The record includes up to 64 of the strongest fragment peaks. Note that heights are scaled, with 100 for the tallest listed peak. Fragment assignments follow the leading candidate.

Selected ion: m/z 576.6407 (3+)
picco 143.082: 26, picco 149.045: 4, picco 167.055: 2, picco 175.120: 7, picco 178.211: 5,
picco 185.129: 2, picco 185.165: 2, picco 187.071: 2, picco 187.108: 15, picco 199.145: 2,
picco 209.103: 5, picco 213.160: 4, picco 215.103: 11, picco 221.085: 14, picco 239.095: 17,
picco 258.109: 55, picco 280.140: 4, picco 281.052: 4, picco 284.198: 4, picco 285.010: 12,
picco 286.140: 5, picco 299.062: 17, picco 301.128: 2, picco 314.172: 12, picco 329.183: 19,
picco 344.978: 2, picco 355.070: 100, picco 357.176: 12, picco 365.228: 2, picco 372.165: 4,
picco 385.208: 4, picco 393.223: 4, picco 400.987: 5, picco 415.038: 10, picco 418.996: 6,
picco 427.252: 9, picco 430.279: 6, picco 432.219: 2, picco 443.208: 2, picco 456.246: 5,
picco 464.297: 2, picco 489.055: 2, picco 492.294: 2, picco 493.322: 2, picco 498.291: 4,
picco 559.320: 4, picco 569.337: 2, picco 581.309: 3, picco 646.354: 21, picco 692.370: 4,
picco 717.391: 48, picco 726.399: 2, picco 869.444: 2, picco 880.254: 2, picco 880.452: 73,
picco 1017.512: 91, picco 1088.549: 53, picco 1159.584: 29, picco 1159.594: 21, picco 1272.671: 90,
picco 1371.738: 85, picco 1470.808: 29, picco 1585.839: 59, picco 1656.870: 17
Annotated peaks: {"y1 +R": 175.120, "y4 +AAL": 430.279, "y5 +E": 559.320, "y6 +S": 646.354, "y7 +A": 717.391, "y8 +Y": 880.452, "y9 +H": 1017.512, "y10 +A": 1088.549, "y11 +A": 1159.584, "y12 +L": 1272.671, "y13 +V": 1371.738, "y14 +V": 1470.808, "y15 +D": 1585.839, "y16 +A": 1656.870, "b2 +AA": 143.082, "b3 +D": 258.109, "b4 +V": 357.176, "b5 +V": 456.246, "y8-NH3++": 432.219, "a4": 329.183, "LA internal": 185.129, "VL-CO internal": 185.165, "AD internal": 187.071, "DV-CO internal": 187.108, "VV internal": 199.145, "AH internal": 209.103, "VL internal": 213.160, "DV internal": 215.103, "AAH internal": 280.140, "VLA internal": 284.198, "ADV internal": 286.140, "HY internal": 301.128, "DVV internal": 314.172, "AHY internal": 372.165, "ADVV internal": 385.208, "LAAH internal": 393.223, "DVVL internal": 427.252}
Possible sequences: {"AADVVLAAHYASEAALR": "99%"}
Modifications: none | Error: +0.0 ppm | From protein: Proliferation-associated protein 2G4 (LOC113500761, A0A7E5W9Y2) | Protein positions: 135-151 | Species: Trichoplusia ni

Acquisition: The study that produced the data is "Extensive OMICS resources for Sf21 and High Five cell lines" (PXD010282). Species listed for the study: Spodoptera frugiperda and Trichoplusia ni. Recorded for this sample: strain: High Five; material: cells; extract: tryptic peptides, high pH reversed-phase prefractionated; method: MaxQuant Andromeda peak list, HCD FTMS. The protease used was trypsin. Multiply charged fragments may be listed at their singly charged m/z, since the data were charge-deconvoluted.